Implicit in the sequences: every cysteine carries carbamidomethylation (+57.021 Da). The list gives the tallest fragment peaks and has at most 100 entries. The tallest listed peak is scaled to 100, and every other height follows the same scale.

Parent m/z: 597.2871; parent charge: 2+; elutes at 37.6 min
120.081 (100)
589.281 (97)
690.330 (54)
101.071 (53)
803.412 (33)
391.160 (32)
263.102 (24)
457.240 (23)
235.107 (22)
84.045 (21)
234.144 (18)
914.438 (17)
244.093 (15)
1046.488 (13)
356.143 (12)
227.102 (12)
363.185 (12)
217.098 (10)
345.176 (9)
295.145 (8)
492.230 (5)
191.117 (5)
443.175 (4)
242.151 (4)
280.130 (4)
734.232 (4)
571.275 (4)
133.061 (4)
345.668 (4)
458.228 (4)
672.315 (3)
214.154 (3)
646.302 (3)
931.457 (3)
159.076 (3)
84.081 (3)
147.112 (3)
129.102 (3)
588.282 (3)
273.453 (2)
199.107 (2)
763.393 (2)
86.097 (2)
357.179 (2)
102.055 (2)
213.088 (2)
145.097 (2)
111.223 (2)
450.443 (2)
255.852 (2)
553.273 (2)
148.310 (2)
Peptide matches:
* FDQLTPEESK | 0.99
Bonds covered: 9 of 9; Protein: Calumenin (CALU, O43852); Residues: 61-70; Organism: Homo sapiens; Stretches of unproven order: none
Annotation: 84.045 imm(E-H2O), 84.081 imm(K-NH3), 86.097 imm(L/I), 101.071 imm(Q), 102.055 imm(E), 120.081 imm(F), 129.102 y_1-H2O, 147.112 y_1, 199.107 int TP, 214.154 int QL-CO, 227.102 int PE, 234.144 y_2, 235.107 a_2, 242.151 int QL, 244.093 int DQ, 263.102 b_2, 295.145 y_5++, 345.176 y_3-H2O, 345.668 y_6++, 356.143 int PEE, 363.185 y_3, 391.160 b_3, 443.175 int PEES, 492.230 y_4, 571.275 y_5-H2O, 588.282 prec-H2O++, 589.281 y_5, 672.315 y_6-H2O, 690.330 y_6, 803.412 y_7, 914.438 y_8-NH3, 1046.488 y_9

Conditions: The sample comes from Homo sapiens. Sample conditions: strain: HCA2-hTert; material: primary fibroblasts; genotype: wild type; treatment: heavy SILAC labeling (13C6 Arg, 13C6 Lys); time: 4 days of labeling; medium: SILAC MEM with 15% dialyzed FBS; setting: confluent quiescent culture; fraction: 2. Fragmentation = HCD.